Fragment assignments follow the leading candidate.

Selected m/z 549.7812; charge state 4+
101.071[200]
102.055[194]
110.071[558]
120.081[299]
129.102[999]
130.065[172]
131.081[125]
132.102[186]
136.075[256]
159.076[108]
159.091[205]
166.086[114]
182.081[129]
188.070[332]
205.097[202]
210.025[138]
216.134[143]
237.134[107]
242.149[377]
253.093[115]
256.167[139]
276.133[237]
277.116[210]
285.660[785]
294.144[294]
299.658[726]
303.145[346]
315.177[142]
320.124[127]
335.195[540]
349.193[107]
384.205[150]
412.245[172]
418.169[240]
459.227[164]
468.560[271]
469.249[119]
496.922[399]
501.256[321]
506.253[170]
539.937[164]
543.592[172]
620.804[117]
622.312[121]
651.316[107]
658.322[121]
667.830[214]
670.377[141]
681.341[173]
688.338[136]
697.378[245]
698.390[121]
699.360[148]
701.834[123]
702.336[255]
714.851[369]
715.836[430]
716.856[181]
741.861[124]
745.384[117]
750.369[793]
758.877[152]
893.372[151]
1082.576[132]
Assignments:
m/z 166.086: y_1 +F
m/z 418.169: y_3 +HD
m/z 622.312: y_10++
m/z 714.851: y_12++ +GQ
m/z 750.369: y_13++ +A
m/z 159.076: b_2 +SA
m/z 315.177: b_3 +R
m/z 501.256: b_4 +W
m/z 299.658: b_5++ +P
m/z 697.378: b_6 +V
m/z 349.193: b_6++
m/z 741.861: y_13-NH3++
m/z 131.081: a_2
m/z 101.071: imm. Q
m/z 110.071: imm. H
m/z 120.081: imm. F
m/z 159.091: imm. W
Proposed peptide: SARWPVAGQIRATQQQHDF, near certain
Mods: none | Formula: C96H146N32O28 | Precursor error: -1.2 ppm | Explained intensity: 31% | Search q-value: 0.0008 | Source protein: DNA-dependent protein kinase catalytic subunit (PRKDC, P78527) | Position in protein: 2626-2644 | Neutral mass: 2195.096 Da | Stretches of unproven order: S1-A2, G8-Q9, I10-Q16, H17-D18

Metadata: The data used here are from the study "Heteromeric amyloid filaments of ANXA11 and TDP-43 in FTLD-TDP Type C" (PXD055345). The origin of the sample is Homo sapiens. The sample: material: prefrontal cortex, sarkosyl-insoluble filament extract; clinical group: FTLD-TDP type C; extract: sarkosyl-insoluble, chymotrypsin digest; fraction: 1. Peptides were generated by digestion with chymotrypsin. The instrument was Q Exactive Plus, and the fragmentation method was HCD.